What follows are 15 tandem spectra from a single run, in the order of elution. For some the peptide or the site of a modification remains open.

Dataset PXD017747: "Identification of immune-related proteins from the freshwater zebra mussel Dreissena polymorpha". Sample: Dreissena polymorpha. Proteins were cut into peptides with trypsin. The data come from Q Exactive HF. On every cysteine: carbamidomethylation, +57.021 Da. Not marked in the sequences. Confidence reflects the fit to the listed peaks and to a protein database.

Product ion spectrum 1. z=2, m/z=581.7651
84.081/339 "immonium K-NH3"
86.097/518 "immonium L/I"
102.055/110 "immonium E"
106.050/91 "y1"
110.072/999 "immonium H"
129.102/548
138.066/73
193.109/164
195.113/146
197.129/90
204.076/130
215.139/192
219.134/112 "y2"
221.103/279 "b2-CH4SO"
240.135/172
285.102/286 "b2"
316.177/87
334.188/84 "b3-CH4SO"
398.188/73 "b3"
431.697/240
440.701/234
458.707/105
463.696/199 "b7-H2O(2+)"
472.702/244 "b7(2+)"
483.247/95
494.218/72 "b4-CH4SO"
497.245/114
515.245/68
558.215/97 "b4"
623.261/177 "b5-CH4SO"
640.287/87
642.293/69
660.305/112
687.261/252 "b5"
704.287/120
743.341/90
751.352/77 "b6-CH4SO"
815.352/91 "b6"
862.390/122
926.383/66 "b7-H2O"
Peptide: HM(+15.99)LCEKEIS
Certainty: 99%
Next best: none found
PTMs: oxidation on M2; Molecular formula: C47H79N13O17S2; Share of listed intensity explained: 58%; Cleavages seen: 7 of 8; Species: Dreissena polymorpha

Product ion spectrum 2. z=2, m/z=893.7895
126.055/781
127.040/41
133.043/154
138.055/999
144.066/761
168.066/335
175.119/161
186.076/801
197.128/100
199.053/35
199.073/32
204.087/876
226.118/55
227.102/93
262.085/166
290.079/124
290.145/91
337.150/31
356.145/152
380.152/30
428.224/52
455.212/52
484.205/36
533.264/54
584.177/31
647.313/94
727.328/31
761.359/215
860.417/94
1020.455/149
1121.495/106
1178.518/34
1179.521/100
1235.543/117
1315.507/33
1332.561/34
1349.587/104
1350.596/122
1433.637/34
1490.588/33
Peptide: unassigned

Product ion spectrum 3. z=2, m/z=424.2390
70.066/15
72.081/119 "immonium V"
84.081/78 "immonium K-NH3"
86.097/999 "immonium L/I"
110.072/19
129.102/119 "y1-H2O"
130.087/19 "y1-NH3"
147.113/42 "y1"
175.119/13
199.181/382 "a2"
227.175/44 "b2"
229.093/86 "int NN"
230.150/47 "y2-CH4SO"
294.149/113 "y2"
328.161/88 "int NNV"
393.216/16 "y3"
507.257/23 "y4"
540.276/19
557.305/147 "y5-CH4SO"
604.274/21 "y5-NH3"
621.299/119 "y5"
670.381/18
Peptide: LINNVM(+15.99)K
Certainty: 99%
Next best: none found
PTMs: oxidation on M6; Molecular formula: C36H66N10O11S; Share of listed intensity explained: 97%; Cleavages seen: 5 of 6; Species: Dreissena polymorpha

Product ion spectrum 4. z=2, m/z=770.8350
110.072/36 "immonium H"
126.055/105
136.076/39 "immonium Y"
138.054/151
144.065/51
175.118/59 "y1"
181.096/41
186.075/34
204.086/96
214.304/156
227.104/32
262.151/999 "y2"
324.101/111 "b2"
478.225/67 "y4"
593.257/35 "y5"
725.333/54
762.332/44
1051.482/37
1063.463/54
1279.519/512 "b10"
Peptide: YCLMSHRDTDSR
Certainty: 90%
Next best: none found
PTMs: only the fixed ones; Molecular formula: C61H97N21O22S2; Share of listed intensity explained: 68%; Cleavages seen: 5 of 11; Species: Dreissena polymorpha

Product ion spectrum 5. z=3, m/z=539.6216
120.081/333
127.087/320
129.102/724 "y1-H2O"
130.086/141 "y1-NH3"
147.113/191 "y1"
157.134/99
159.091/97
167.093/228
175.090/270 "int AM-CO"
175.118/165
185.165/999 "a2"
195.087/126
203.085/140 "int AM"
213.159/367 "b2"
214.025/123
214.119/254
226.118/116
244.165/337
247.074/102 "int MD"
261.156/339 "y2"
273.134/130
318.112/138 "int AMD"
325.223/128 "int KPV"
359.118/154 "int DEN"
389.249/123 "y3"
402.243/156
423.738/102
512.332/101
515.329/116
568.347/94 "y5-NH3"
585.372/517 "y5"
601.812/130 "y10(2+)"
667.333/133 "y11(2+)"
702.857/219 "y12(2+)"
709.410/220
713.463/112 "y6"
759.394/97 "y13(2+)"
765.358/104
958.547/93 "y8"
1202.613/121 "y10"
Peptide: VLAMDENMKPVKNK
Certainty: 99%
Next best: none found
PTMs: none; Molecular formula: C69H121N19O21S2; Share of listed intensity explained: 63%; Cleavages seen: 10 of 13; Species: Dreissena polymorpha

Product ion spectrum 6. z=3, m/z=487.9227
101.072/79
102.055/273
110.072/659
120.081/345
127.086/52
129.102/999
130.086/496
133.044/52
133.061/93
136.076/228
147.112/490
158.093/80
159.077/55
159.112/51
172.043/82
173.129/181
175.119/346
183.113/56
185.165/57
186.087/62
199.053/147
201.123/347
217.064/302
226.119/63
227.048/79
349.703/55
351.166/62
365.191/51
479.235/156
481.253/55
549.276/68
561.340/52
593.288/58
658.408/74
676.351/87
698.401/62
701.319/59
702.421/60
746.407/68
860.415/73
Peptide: unidentified

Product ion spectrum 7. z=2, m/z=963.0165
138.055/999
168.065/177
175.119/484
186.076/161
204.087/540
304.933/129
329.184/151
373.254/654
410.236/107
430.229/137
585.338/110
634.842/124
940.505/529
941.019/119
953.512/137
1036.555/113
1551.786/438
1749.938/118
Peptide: none found

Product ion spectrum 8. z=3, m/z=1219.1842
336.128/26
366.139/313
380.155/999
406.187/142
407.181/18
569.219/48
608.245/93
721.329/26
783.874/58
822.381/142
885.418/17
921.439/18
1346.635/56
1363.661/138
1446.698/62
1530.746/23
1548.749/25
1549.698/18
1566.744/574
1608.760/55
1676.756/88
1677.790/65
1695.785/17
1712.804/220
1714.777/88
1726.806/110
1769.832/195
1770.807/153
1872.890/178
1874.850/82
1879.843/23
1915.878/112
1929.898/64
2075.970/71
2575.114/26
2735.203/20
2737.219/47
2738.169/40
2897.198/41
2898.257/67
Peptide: unassigned

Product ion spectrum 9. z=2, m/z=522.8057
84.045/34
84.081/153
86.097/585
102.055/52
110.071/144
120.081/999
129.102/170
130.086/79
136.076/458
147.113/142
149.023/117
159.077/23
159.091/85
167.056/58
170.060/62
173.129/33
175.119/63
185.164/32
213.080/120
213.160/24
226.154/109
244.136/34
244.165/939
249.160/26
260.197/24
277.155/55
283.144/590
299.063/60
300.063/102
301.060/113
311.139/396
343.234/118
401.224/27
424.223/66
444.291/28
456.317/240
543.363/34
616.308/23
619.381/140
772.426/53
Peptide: none found

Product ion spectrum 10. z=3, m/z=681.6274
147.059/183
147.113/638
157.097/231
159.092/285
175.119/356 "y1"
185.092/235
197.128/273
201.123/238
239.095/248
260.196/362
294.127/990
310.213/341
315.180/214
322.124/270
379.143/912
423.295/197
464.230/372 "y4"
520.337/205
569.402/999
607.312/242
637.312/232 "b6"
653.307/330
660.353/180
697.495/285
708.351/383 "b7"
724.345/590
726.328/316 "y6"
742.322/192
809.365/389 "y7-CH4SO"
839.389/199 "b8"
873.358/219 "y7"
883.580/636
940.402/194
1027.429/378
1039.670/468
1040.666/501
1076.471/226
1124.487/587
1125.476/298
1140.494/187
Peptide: HMASPLAMPSM(+15.99)M(+15.99)FDSMAR
Certainty: 85%
Next best: none found
PTMs: oxidation on M11 and oxidation on M12; Molecular formula: C84H135N23O26S5; Share of listed intensity explained: 17%; Cleavages seen: 7 of 17; Species: Dreissena polymorpha

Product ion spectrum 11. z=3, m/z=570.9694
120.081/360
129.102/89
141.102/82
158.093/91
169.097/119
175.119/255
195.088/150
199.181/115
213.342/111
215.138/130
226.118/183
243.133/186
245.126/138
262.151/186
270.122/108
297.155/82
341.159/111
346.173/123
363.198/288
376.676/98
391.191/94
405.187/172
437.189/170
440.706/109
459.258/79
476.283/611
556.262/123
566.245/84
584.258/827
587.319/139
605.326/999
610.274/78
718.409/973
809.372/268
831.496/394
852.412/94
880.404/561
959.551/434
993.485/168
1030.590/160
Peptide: no reliable match

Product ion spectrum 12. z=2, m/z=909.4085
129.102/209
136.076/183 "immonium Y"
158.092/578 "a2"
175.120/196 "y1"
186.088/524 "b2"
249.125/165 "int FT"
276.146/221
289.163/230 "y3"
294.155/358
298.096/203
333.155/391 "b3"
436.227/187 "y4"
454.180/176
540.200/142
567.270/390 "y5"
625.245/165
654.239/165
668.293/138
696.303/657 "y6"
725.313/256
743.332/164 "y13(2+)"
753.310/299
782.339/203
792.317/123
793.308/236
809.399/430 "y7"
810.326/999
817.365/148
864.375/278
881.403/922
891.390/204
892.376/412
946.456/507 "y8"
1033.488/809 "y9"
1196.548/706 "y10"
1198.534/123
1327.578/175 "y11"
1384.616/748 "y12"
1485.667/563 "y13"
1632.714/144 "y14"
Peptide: NAFTGMYSHLEMFGGR
Certainty: 99%
Next best: none found
PTMs: none; Molecular formula: C80H116N22O23S2; Share of listed intensity explained: 56%; Cleavages seen: 13 of 15; Species: Dreissena polymorpha

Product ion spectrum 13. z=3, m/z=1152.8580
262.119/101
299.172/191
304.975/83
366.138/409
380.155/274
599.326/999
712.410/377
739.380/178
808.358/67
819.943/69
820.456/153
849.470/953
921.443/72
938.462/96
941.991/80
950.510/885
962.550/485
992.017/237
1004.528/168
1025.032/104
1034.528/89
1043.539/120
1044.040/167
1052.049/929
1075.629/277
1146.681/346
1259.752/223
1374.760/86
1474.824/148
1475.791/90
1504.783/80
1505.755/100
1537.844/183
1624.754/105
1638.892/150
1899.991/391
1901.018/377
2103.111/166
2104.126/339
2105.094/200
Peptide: unassigned

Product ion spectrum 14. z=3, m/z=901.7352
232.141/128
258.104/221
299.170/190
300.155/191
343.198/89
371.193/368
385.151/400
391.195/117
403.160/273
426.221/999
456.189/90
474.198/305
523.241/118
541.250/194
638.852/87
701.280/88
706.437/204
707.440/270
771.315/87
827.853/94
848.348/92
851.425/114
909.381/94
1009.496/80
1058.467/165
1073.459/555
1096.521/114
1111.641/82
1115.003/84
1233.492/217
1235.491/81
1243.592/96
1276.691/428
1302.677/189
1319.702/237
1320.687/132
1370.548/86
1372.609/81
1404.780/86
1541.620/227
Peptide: not identified

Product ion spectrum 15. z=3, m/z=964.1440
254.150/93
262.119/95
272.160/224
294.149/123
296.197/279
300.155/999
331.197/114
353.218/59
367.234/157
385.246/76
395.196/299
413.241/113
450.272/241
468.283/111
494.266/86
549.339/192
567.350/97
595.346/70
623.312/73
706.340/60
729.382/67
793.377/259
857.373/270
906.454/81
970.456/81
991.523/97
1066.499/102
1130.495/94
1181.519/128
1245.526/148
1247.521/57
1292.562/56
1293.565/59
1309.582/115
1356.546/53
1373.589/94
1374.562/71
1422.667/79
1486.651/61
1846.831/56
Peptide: unknown
Some peaks fit a peptide that may have been co-isolated: GEILPVVATVFNYLQDCISM(+15.99)EVTM(+15.99)K (3+, m/z 963.81): 294.149 y2 | 300.155 b3 | 395.196 y3 | 413.241 b4 | 494.266 y4 | 857.373 y7 | 970.456 y8 | 1130.495 y9 | 1486.651 y12